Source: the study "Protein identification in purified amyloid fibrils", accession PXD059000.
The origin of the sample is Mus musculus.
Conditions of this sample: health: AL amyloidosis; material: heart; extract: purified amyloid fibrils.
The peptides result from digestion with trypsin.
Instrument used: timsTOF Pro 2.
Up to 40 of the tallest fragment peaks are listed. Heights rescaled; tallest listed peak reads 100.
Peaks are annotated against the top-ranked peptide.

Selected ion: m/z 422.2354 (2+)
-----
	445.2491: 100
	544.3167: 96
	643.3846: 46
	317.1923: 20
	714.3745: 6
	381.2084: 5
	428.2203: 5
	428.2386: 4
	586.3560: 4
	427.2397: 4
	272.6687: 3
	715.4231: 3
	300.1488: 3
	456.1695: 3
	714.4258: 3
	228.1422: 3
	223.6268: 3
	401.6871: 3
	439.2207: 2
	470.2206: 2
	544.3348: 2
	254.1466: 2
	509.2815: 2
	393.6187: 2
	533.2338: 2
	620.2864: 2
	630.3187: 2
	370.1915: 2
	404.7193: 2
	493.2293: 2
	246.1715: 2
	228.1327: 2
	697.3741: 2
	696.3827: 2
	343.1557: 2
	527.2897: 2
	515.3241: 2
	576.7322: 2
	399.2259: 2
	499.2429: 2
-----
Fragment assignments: int VQ at 228.1327; y5++ at 272.6687; y3 at 317.1923; b4-H2O at 381.2084; b4 at 399.2259; y4-H2O at 427.2397; y4-NH3 at 428.2203; y4 at 445.2491; b5-H2O at 509.2815; b5 at 527.2897; y5 at 544.3167; y6 at 643.3846; y7 at 714.4258
Plausible peptides:
- EAVVQAAR | near certain, 98%
Modifications: none
Precursor mass error: -5.6 ppm
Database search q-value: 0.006